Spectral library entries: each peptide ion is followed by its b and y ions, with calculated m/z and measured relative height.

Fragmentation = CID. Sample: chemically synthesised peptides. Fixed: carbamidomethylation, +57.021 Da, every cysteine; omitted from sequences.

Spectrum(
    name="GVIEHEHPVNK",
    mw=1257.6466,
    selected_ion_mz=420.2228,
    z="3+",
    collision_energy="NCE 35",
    peaks=[(551.786,1000,"y(9)(2+)"),(495.244,170,"y(8)(2+)"),(401.696,110,"b(7)(2+)"),(430.722,110,"y(7)(2+)"),(457.277,70,"y(4)"),(229.142,60,"y(4)(2+)"),(157.097,50,"b(2)"),(556.778,30,"b(10)(2+)"),(802.384,20,"b(7)"),(261.156,10,"y(2)"),(270.181,10,"b(3)")]
)

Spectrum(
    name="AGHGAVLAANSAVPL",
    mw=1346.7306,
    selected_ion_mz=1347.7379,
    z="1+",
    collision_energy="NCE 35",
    peaks=[(1119.591,1000,"b(13)"),(1020.522,120,"b(12)"),(748.410,40,"b(9)"),(949.485,40,"b(11)"),(677.373,30,"b(8)"),(862.453,30,"b(10)"),(606.336,20,"b(7)"),(1219.679,20,"y(13)"),(1216.643,10,"b(14)")]
)

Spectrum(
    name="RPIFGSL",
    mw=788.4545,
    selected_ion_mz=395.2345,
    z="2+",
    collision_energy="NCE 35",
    peaks=[(658.367,1000,"b(6)"),(367.245,660,"b(3)"),(329.687,340,"b(6)(2+)"),(132.102,310,"y(1)"),(514.314,310,"b(4)"),(571.335,290,"b(5)"),(254.161,280,"b(2)"),(423.224,220,"y(4)"),(536.308,190,"y(5)"),(219.134,170,"y(2)"),(276.155,140,"y(3)"),(286.171,10,"b(5)(2+)")]
)

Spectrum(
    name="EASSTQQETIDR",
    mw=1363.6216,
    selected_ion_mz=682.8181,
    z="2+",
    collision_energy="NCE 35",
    peaks=[(761.379,1000,"y(6)"),(504.278,890,"y(4)"),(582.778,880,"y(10)(2+)"),(889.437,770,"y(7)"),(633.320,700,"y(5)"),(290.146,460,"y(2)"),(990.485,440,"y(8)"),(403.230,350,"y(3)"),(1077.517,300,"y(9)"),(539.262,210,"y(9)(2+)"),(1164.549,200,"y(10)"),(861.358,130,"b(8)"),(495.746,120,"y(8)(2+)"),(1075.490,100,"b(10)"),(1190.517,80,"b(11)"),(604.257,70,"b(6)"),(732.316,70,"b(7)"),(962.406,70,"b(9)"),(476.199,50,"b(5)"),(618.297,50,"y(11)(2+)"),(445.222,40,"y(7)(2+)"),(288.119,30,"b(3)"),(375.151,20,"b(4)"),(201.087,10,"b(2)")]
)

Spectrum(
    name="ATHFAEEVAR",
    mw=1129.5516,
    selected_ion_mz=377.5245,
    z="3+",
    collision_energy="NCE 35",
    peaks=[(474.267,1000,"y(4)"),(246.156,750,"y(2)"),(345.224,750,"y(3)"),(329.153,530,"b(6)(2+)"),(657.299,410,"b(6)"),(393.674,360,"b(7)(2+)"),(443.209,300,"b(8)(2+)"),(237.637,290,"y(4)(2+)"),(173.092,250,"b(2)"),(528.257,230,"b(5)"),(530.265,200,"y(9)(2+)"),(457.219,170,"b(4)"),(175.119,160,"y(1)"),(786.342,130,"b(7)"),(264.632,120,"b(5)(2+)"),(479.741,100,"y(8)(2+)"),(603.310,100,"y(5)"),(229.113,60,"b(4)(2+)"),(411.211,60,"y(7)(2+)"),(302.158,50,"y(5)(2+)"),(310.151,40,"b(3)"),(337.677,40,"y(6)(2+)"),(478.727,20,"b(9)(2+)")]
)

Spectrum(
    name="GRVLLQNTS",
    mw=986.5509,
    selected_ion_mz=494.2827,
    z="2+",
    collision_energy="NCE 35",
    peaks=[(441.761,1000,"b(8)(2+)"),(539.366,160,"b(5)"),(667.425,160,"b(6)"),(449.199,110,"y(4)"),(426.282,90,"b(4)"),(781.468,70,"b(7)"),(321.140,60,"y(3)"),(562.283,60,"y(5)"),(207.098,30,"y(2)"),(465.772,30,"y(8)(2+)"),(391.238,20,"b(7)(2+)"),(774.436,20,"y(7)"),(214.130,10,"b(2)"),(313.198,10,"b(3)"),(675.367,10,"y(6)"),(882.516,10,"b(8)")]
)

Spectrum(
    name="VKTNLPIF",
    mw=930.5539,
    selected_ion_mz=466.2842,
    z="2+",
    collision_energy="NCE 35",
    peaks=[(376.223,1000,"y(3)"),(556.345,810,"b(5)"),(766.482,740,"b(7)"),(166.086,310,"y(1)"),(704.398,150,"y(6)"),(383.745,110,"b(7)(2+)"),(443.261,100,"b(4)"),(327.203,80,"b(6)(2+)"),(228.171,70,"b(2)"),(653.398,50,"b(6)"),(489.307,40,"y(4)"),(279.170,30,"y(2)"),(329.218,20,"b(3)"),(832.493,20,"y(7)")]
)

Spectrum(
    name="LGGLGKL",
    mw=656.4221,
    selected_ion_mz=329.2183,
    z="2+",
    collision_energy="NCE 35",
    peaks=[(487.324,1000,"y(5)"),(544.345,870,"y(6)"),(171.113,450,"b(2)"),(317.218,410,"y(3)"),(526.335,160,"b(6)"),(228.134,130,"b(3)"),(341.218,120,"b(4)"),(132.102,80,"y(1)"),(430.302,80,"y(4)"),(263.671,30,"b(6)(2+)"),(244.166,20,"y(5)(2+)"),(260.197,20,"y(2)"),(398.240,20,"b(5)"),(272.676,10,"y(6)(2+)")]
)

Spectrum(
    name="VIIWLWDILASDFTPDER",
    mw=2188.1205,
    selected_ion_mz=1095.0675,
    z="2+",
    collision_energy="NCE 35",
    peaks=[(966.416,1000,"y(8)"),(516.241,952,"y(4)"),(1037.453,879,"y(9)"),(1039.598,566,"b(8)"),(1223.719,506,"b(10)"),(879.384,482,"y(7)"),(617.289,361,"y(5)"),(1152.682,361,"b(9)"),(764.357,301,"y(6)"),(1673.894,289,"b(14)"),(1150.537,241,"y(10)"),(625.407,217,"b(5)"),(926.513,193,"b(7)"),(1310.751,193,"b(11)"),(1572.846,157,"b(13)"),(1564.728,145,"y(13)"),(512.323,120,"b(4)"),(811.487,120,"b(6)"),(1378.649,120,"y(12)"),(1425.778,120,"b(12)"),(988.991,84,"y(16)(2+)"),(1677.812,84,"y(14)"),(782.868,72,"y(13)(2+)"),(932.449,60,"y(15)(2+)"),(1263.622,60,"y(11)"),(689.828,48,"y(12)(2+)"),(1045.533,48,"y(17)(2+)"),(326.244,36,"b(3)"),(632.314,36,"y(11)(2+)"),(839.410,36,"y(14)(2+)"),(1885.974,24,"b(16)"),(304.162,12,"y(2)"),(1863.891,12,"y(15)")]
)